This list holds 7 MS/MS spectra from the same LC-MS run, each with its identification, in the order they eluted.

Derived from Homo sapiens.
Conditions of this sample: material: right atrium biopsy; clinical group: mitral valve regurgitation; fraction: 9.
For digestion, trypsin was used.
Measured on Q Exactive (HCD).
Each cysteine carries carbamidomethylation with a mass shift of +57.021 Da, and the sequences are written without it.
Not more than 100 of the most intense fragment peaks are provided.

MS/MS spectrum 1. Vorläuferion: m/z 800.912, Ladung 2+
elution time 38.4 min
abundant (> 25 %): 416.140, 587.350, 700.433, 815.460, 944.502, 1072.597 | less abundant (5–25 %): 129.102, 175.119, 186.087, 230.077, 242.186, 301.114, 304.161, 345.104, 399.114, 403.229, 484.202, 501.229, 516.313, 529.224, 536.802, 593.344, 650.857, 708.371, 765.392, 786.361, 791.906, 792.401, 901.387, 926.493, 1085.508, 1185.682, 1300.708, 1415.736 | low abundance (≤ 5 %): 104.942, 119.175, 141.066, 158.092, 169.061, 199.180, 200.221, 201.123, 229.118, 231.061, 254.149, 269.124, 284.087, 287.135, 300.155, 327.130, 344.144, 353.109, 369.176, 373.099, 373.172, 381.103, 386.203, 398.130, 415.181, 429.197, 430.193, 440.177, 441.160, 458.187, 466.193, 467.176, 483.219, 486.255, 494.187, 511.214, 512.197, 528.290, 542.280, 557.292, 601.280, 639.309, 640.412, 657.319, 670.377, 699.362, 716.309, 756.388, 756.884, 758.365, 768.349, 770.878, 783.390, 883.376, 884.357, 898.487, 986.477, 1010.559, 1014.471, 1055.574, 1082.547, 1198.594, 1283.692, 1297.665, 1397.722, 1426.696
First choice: ANDDLKEN[Deamidated]IAIVER - 99%
Matched intensity: 89%
Cleavages seen: 13 of 13
Residues the ladder does not order: none
Assignments: 175.12 [y1] | 304.16 [y2] | 403.23 [y3] | 516.31 [y4] | 587.35 [y5] | 700.43 [y6] | 815.46 [y7] | 944.50 [y8] | 1072.60 [y9] | 536.80 [y9^2] | 1185.68 [y10] | 593.34 [y10^2] | 1300.71 [y11] | 650.86 [y11^2] | 1415.74 [y12] | 708.37 [y12^2] | 765.39 [y13^2] | 186.09 [b2] | 301.11 [b3] | 416.14 [b4] | 529.22 [b5] | 657.32 [b6] | 786.36 [b7] | 901.39 [b8] | 1014.47 [b9] | 1085.51 [b10] | 1198.59 [b11] | 1297.67 [b12] | 1426.70 [b13] | 287.14 [y2-17] | 386.20 [y3-17] | 926.49 [y8-18] | 1055.57 [y9-17] | 528.29 [y9-17^2] | 1283.69 [y11-17] | 1397.72 [y12-18] | 699.36 [y12-18^2] | 756.39 [y13-18^2] | 756.88 [y13-17^2] | 169.06 [b2-17] | 284.09 [b3-17] | 398.13 [b4-18] | 399.11 [b4-17] | 511.21 [b5-18] | 512.20 [b5-17] | 639.31 [b6-18] | 768.35 [b7-18] | 883.38 [b8-18] | 884.36 [b8-17] | 158.09 [a2] | 501.23 [a5] | 758.37 [a7] | 986.48 [a9] | 791.91 [parent-18^2] | 792.40 [parent-17^2] | 201.12 [internal-DL-28] | 229.12 [internal-DL] | 230.08 [internal-ND] | 231.06 [internal-DD] | 242.19 [internal-LK] | 300.16 [internal-N[Deamidated]IA] | 344.14 [internal-DDL] | 345.10 [internal-NDD] | 373.17 [internal-KEN[Deamidated]] | 429.20 [internal-EN[Deamidated]IA] | 458.19 [internal-NDDL] | 486.26 [internal-DLKE]

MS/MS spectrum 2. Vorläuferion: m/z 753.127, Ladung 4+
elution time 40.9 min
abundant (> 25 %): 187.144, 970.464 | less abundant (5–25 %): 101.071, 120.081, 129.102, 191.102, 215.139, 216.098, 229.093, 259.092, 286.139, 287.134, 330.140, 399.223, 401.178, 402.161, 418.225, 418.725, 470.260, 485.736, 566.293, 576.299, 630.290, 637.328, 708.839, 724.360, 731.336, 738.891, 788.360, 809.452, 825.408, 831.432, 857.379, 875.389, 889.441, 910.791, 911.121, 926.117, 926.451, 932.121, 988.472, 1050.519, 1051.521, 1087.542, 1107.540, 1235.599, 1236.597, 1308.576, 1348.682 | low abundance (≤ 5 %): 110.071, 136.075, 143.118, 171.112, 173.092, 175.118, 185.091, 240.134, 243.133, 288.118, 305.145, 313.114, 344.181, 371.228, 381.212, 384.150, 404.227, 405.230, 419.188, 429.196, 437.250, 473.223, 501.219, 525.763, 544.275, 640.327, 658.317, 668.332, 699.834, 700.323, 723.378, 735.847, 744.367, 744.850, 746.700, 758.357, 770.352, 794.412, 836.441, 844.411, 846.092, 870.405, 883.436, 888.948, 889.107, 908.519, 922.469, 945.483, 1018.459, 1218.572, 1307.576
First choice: TIEELEKEM[Oxidation]LN[Deamidated]GQKLQGPQTSAEVYR picked at isotope +1 - 90%
Matched intensity: 44%
Cleavages seen: 17 of 25
Source protein: Glycerol-3-phosphate dehydrogenase 1-like protein (GPD1L, Q8N335)
Protein's organism: Homo sapiens
Residues the ladder does not order: T1-I2, L5-M9, G12-Q13, P18-Q19, V24-Y25
Assignments: 175.12 [y1] | 437.25 [y3] | 566.29 [y4] | 637.33 [y5] | 724.36 [y6] | 825.41 [y7] | 1050.52 [y9] | 525.76 [y9^2] | 1107.54 [y10] | 1235.60 [y11] | 1348.68 [y12] | 738.89 [y13^2] | 831.43 [y15^2] | 888.95 [y16^2] | 945.48 [y17^2] | 846.09 [y22^3] | 889.11 [y23^3] | 932.12 [y24^3] | 215.14 [b2] | 344.18 [b3] | 473.22 [b4] | 1218.57 [y11-17] | 794.41 [y14-17^2] | 187.14 [a2] | 286.14 [internal-LN[Deamidated]G] | 288.12 [internal-SAE] | 371.23 [internal-LEK] | 501.22 [internal-EELE] | 101.07 [Imm-Q] | 136.08 [Imm-Y] | 889.44 [y23^3 isotope] | 1051.52 [y9 isotope] | 1236.60 [y11 isotope]

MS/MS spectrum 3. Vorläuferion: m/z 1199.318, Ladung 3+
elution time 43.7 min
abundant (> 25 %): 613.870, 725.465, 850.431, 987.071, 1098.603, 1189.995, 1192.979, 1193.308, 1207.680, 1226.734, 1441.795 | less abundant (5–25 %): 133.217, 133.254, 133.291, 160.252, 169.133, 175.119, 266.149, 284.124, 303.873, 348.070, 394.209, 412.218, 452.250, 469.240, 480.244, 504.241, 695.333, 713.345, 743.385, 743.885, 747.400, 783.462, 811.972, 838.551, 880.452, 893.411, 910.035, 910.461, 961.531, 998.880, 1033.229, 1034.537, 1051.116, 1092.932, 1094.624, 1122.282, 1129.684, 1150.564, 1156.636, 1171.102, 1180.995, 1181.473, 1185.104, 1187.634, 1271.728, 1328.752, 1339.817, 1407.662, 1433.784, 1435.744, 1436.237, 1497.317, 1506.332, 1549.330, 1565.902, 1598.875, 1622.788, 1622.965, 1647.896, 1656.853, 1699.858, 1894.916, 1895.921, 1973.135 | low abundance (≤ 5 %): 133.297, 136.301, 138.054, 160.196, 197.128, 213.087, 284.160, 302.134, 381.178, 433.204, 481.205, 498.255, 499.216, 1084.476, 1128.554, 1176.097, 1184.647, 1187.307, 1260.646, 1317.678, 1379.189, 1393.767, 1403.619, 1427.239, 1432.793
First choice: ETAPVSQPENKPESKPGPVGPELPPGHIPIQVIR picked at isotope +1 - 99%
Matched intensity: 66%
Cleavages seen: 20 of 33
Source protein: BAG family molecular chaperone regulator 3 (BAG3, O95817)
Protein's organism: Homo sapiens
Residues the ladder does not order: E1-T2, S6-Q7, P8-E9, P12-E13, P16-G17, P18-V19, P21-E22, P25-H27, P29-I33
Assignments: 175.12 [y1] | 725.47 [y6] | 838.55 [y7] | 1129.68 [y10] | 1226.73 [y11] | 613.87 [y11^2] | 1339.82 [y12] | 1565.90 [y14] | 783.46 [y14^2] | 811.97 [y15^2] | 910.04 [y17^2] | 1973.14 [y19] | 987.07 [y19^2] | 1051.12 [y20^2] | 1094.62 [y21^2] | 1207.68 [y23^2] | 1271.73 [y24^2] | 1328.75 [y25^2] | 1441.80 [y27^2] | 1549.33 [y29^2] | 1598.88 [y30^2] | 1098.60 [y31^3] | 1122.28 [y32^3] | 302.13 [b3] | 498.26 [b5] | 713.35 [b7] | 1407.66 [b13] | 1622.79 [b15] | 1128.55 [b22^2] | 1185.10 [b23^2] | 1379.19 [b27^2] | 1435.74 [b28^2] | 1432.79 [y27-18^2] | 1497.32 [y28-17^2] | 213.09 [b2-18] | 284.12 [b3-18] | 381.18 [b4-18] | 480.24 [b5-18] | 695.33 [b7-18] | 1176.10 [b23-18^2] | 1192.98 [parent-18^3] | 1193.31 [parent-17^3] | 169.13 [internal-PV-28] | 197.13 [internal-PV] | 266.15 [internal-PVS-18] | 284.16 [internal-PVS] | 412.22 [internal-PVSQ] | 469.24 [internal-PENK] | 1436.24 [b28^2 isotope]

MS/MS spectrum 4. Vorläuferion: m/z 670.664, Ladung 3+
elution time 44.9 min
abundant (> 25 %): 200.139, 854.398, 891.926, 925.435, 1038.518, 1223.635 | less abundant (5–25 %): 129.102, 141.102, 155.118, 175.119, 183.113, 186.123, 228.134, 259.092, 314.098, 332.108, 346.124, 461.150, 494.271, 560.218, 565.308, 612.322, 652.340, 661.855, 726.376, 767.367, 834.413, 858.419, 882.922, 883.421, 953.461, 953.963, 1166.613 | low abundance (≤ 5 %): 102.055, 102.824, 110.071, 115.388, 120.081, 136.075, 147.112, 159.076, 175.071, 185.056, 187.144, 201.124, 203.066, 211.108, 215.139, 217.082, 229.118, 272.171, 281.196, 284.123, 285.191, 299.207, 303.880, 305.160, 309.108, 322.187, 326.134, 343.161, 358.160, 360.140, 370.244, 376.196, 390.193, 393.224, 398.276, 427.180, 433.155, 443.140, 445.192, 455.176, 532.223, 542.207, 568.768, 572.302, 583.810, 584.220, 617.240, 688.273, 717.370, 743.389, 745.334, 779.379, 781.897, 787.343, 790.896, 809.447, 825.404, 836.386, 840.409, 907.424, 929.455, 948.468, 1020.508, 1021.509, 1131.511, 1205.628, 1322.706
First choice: NIDSEEVGKIASN[Deamidated]SATAFR - 99%
Matched intensity: 80%
Cleavages seen: 18 of 18
Source protein: Collagen alpha-3(VI) chain (COL6A3, P12111)
Protein's organism: Homo sapiens
Residues the ladder does not order: none
Assignments: 175.12 [y1] | 322.19 [y2] | 393.22 [y3] | 494.27 [y4] | 565.31 [y5] | 652.34 [y6] | 767.37 [y7] | 854.40 [y8] | 925.44 [y9] | 1038.52 [y10] | 1166.61 [y11] | 583.81 [y11^2] | 1223.64 [y12] | 612.32 [y12^2] | 1322.71 [y13] | 661.86 [y13^2] | 726.38 [y14^2] | 790.90 [y15^2] | 834.41 [y16^2] | 891.93 [y17^2] | 948.47 [y18^2] | 228.13 [b2] | 343.16 [b3] | 688.27 [b6] | 787.34 [b7] | 305.16 [y2-17] | 376.20 [y3-17] | 836.39 [y8-18] | 907.42 [y9-18] | 1020.51 [y10-18] | 1205.63 [y12-18] | 717.37 [y14-18^2] | 781.90 [y15-18^2] | 825.40 [y16-18^2] | 882.92 [y17-18^2] | 883.42 [y17-17^2] | 211.11 [b2-17] | 326.13 [b3-17] | 542.21 [b5-17] | 200.14 [a2] | 159.08 [internal-AS] | 175.07 [internal-DS-28] | 185.06 [internal-DS-18] | 186.12 [internal-GK] | 201.12 [internal-ID-28] | 203.07 [internal-DS] | 217.08 [internal-SE] | 229.12 [internal-ID] | 259.09 [internal-EE] | 285.19 [internal-VGK] | 299.21 [internal-GKI] | 314.10 [internal-DSE-18] | 332.11 [internal-DSE] | 346.12 [internal-SEE] | 358.16 [internal-EEV] | 370.24 [internal-GKIA] | 398.28 [internal-VGKI] | 445.19 [internal-IDSE] | 461.15 [internal-DSEE] | 102.06 [Imm-E] | 120.08 [Imm-F] | 1021.51 [y10-18 isotope]

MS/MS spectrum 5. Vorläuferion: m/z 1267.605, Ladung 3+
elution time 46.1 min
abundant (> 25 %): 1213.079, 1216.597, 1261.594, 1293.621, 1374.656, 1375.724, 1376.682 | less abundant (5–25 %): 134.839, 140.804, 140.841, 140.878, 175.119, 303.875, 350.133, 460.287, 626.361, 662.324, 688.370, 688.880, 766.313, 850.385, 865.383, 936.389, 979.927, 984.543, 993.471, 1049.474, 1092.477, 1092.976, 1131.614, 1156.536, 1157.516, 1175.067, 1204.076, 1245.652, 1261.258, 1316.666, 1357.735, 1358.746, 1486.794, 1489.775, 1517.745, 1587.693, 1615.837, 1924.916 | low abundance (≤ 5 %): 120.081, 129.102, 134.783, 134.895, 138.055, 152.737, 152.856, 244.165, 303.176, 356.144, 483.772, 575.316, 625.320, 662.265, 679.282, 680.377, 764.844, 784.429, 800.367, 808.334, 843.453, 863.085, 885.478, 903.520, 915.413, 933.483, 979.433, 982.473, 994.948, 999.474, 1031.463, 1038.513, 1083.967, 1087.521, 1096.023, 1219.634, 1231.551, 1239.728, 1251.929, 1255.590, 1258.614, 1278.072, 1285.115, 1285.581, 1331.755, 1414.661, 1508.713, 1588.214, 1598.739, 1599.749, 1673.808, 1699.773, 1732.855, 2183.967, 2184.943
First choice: RLLGADSATVFNIQEPEEETANQEYKVSSCEQR picked at isotope +2 - 99%
Matched intensity: 29%
Cleavages seen: 20 of 32
Source protein: Palladin (PALLD, Q8WX93)
Protein's organism: Homo sapiens
Residues the ladder does not order: R1-D6, S7-A8, P16-E17, A21-Q23, S29-E31
Assignments: 175.12 [y1] | 303.18 [y2] | 679.28 [y5] | 766.31 [y6] | 865.38 [y7] | 993.47 [y8] | 1156.54 [y9] | 1285.58 [y10] | 1598.74 [y13] | 1699.77 [y14] | 850.39 [y14^2] | 979.43 [y16^2] | 2183.97 [y18] | 1092.48 [y18^2] | 626.36 [b6] | 784.43 [b8] | 885.48 [b9] | 984.54 [b10] | 1131.61 [b11] | 1245.65 [b12] | 1358.75 [b13] | 1486.79 [b14] | 1615.84 [b15] | 662.27 [y5-17] | 1083.97 [y18-17^2] | 483.77 [b10-18^2] | 1508.71 [b27-17^2] | 1261.26 [parent-17^3] | 356.14 [internal-EPE] | 120.08 [Imm-F] | 979.93 [y16^2 isotope] | 1092.98 [y18^2 isotope] | 1261.59 [parent-17^3 isotope] | 1599.75 [y13 isotope]

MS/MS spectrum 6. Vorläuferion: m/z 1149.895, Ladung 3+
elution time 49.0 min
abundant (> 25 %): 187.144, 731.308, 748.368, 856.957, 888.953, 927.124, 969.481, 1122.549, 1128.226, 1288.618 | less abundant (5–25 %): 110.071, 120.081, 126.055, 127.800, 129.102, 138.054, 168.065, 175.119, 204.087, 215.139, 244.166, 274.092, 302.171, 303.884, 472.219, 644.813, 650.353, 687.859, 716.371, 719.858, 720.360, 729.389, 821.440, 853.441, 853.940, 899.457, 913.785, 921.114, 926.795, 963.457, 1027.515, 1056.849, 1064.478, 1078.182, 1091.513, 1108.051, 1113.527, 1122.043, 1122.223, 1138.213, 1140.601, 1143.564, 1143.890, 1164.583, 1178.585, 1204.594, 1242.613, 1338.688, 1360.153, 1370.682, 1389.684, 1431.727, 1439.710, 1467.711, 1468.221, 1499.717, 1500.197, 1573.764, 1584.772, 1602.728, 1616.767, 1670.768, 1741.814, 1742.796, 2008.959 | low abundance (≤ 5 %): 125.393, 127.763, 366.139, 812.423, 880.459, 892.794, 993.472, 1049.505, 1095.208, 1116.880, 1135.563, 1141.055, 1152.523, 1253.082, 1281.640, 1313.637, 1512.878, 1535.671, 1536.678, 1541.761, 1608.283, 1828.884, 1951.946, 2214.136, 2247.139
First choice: TLSFGSDLNYATREDAPIGPHLQSM[Oxidation]PSEQIR picked at isotope +1 - 90%
Matched intensity: 56%
Cleavages seen: 13 of 30
Source protein: Eukaryotic translation initiation factor 3 subunit A (EIF3A, Q14152)
Protein's organism: Homo sapiens
Residues the ladder does not order: T1-L2, G5-L8, N9-D15, P17-I18, P20-H21, S24-M25, P26-I30
Assignments: 175.12 [y1] | 729.39 [y6] | 963.46 [y8] | 1091.51 [y9] | 1204.59 [y10] | 719.86 [y12^2] | 748.37 [y13^2] | 853.44 [y15^2] | 888.95 [y16^2] | 1313.64 [y23^2] | 1499.72 [y27^2] | 1616.77 [y29^2] | 1078.18 [y29^3] | 215.14 [b2] | 302.17 [b3] | 1670.77 [b15] | 1741.81 [b16] | 1951.95 [b18] | 2008.96 [b19] | 1122.04 [b21^2] | 1178.59 [b22^2] | 1242.61 [b23^2] | 812.42 [y7-64] | 899.46 [y8-64] | 1027.52 [y9-64] | 1140.60 [y10-64] | 687.86 [y12-64^2] | 1431.73 [y13-64] | 716.37 [y13-64^2] | 821.44 [y15-64^2] | 856.96 [y16-64^2] | 2214.14 [y20-64] | 1281.64 [y23-64^2] | 1467.71 [y27-64^2] | 1584.77 [y29-64^2] | 1152.52 [b11-17] | 1113.53 [b21-17^2] | 187.14 [a2] | 1128.23 [parent-64^3] | 1143.56 [parent-18^3] | 1143.89 [parent-17^3] | 110.07 [Imm-H] | 120.08 [Imm-F] | 720.36 [y12^2 isotope] | 853.94 [y15^2 isotope] | 1122.55 [b21^2 isotope] | 1468.22 [y27-64^2 isotope]

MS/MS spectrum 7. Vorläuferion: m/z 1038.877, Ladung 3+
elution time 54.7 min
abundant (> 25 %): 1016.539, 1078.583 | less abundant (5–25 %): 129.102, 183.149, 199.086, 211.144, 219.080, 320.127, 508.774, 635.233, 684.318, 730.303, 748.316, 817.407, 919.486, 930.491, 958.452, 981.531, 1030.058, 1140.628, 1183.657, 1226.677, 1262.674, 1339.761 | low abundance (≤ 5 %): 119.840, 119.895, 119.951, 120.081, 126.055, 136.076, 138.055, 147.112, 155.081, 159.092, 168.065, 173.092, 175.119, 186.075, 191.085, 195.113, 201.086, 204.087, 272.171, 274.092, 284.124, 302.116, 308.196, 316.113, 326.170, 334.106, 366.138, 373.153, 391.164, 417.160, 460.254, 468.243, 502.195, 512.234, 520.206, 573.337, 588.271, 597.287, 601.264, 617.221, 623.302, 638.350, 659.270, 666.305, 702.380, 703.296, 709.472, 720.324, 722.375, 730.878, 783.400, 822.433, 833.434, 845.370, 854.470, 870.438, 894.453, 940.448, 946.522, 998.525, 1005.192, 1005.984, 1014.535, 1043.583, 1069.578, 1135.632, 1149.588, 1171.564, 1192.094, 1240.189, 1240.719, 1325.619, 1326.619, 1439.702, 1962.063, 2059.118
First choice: M[Oxidation]ATAEDLPLPPPPALEDLPLPPPKESFSK picked at isotope +1 - 99%
Matched intensity: 72%
Cleavages seen: 18 of 28
Source protein: Xin actin-binding repeat-containing protein 1 (XIRP1, Q702N8)
Protein's organism: Homo sapiens
Residues the ladder does not order: M1-A2, P12-D17, P19-L20, P23-K24, S26-S28
Assignments: 147.11 [y1] | 468.24 [y4] | 597.29 [y5] | 822.43 [y7] | 919.49 [y8] | 1016.54 [y9] | 508.77 [y9^2] | 1226.68 [y11] | 1339.76 [y12] | 1962.06 [y18] | 981.53 [y18^2] | 2059.12 [y19] | 1030.06 [y19^2] | 1078.58 [y20^2] | 1183.66 [y22^2] | 1240.19 [y23^2] | 219.08 [b2] | 320.13 [b3] | 391.16 [b4] | 520.21 [b5] | 635.23 [b6] | 748.32 [b7] | 845.37 [b8] | 958.45 [b9] | 129.10 [y1-18] | 998.53 [y9-18] | 1069.58 [y20-18^2] | 155.08 [b2-64] | 302.12 [b3-18] | 373.15 [b4-18] | 502.20 [b5-18] | 617.22 [b6-18] | 684.32 [b7-64] | 730.30 [b7-18] | 894.45 [b9-64] | 940.45 [b9-18] | 191.09 [a2] | 720.32 [a7] | 173.09 [internal-AT] | 183.15 [internal-LP-28] | 195.11 [internal-PP] | 201.09 [internal-AE] | 211.14 [internal-LP] | 308.20 [internal-PLP] | 316.11 [internal-AED] | 326.17 [internal-DLP] | 417.16 [internal-TAED] | 460.25 [internal-PPPPA] | 573.34 [internal-PPPPAL] | 623.30 [internal-PPALED] | 120.08 [Imm-F]